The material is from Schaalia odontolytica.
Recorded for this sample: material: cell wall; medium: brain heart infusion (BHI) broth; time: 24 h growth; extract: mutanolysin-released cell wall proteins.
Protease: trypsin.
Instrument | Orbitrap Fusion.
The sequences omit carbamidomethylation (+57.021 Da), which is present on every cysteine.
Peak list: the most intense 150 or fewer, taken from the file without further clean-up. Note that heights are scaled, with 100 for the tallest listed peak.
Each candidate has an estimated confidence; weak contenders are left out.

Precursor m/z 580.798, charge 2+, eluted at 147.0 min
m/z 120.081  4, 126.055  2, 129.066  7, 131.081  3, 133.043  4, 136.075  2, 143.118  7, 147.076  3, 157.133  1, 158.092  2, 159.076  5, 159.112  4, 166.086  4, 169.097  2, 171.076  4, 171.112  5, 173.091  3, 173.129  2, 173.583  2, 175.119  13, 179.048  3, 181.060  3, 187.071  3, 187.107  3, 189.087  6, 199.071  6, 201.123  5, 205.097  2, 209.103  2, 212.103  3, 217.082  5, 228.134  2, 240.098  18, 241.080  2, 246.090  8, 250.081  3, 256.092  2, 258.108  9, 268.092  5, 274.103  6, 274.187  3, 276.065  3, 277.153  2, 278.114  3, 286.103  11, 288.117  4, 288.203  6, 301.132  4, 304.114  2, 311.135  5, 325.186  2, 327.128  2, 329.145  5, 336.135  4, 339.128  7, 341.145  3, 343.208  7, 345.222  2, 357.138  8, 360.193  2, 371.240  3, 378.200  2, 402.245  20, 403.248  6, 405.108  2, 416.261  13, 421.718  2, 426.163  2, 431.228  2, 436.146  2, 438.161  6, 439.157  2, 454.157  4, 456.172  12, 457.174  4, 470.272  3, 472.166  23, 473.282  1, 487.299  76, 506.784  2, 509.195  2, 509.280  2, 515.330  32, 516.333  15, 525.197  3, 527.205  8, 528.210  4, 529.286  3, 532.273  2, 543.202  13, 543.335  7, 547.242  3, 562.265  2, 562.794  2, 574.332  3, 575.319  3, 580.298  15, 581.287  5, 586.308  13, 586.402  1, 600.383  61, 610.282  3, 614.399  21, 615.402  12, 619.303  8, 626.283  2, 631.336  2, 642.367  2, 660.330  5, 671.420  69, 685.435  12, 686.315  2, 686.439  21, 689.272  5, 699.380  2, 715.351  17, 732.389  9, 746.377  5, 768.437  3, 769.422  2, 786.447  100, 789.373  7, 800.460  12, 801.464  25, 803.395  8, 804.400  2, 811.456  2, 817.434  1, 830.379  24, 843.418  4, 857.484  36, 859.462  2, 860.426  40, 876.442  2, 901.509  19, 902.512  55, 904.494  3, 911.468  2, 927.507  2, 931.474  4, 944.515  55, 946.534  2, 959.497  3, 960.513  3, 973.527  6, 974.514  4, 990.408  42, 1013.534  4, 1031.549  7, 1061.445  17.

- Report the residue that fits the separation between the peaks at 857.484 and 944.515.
  The two peaks differ by 87.031; this matches serine (S), residue mass 87.032.

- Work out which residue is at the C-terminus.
  Arginine (R)

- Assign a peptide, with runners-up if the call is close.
  ESSADAIAQLR, probability 99%

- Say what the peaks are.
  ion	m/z
y1	175.119
y2	288.203
y3	416.261
y4	487.299
y5	600.383
y6	671.420
y7	786.447
y8	857.484
y9	944.515
y10	1031.549
b2	217.082
b3	304.114
y1-NH3	158.092
y4-NH3	470.272
y7-H2O	768.437
y7-NH3	769.422
y10-H2O	1013.534
b2-H2O	199.071
b3-H2O	286.103
b4-H2O	357.138
b5-H2O	472.166
b6-H2O	543.202
a2	189.087
SA-CO internal	131.081
SA internal	159.076
AD internal	187.071
SAD-H2O internal	256.092
ADA internal	258.108
SAD internal	274.103

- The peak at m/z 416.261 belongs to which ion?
  At m/z 416.261: y3, corresponding to the last 3 residues (QLR), charge 1+.

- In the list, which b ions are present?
  b2 and b3.

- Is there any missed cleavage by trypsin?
  None were missed.